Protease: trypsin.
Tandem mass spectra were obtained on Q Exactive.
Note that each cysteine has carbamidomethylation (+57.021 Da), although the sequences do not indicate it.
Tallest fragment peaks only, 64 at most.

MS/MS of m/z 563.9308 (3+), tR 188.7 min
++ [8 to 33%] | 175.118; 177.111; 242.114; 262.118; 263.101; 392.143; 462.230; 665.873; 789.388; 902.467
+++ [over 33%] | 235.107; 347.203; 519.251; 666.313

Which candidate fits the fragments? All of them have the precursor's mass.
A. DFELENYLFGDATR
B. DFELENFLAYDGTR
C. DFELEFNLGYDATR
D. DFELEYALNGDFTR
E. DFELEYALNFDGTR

A
Matched fragment ions of the b and y series: 7 for A, 3 for B, 5 for C, 3 for D and 3 for E.

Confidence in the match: confident
Annotation: y6 666.313 | a2 235.107 | y5 519.251 | y3 347.203 | y1 175.118 | b3 392.143 | b2 263.101 | y4 462.230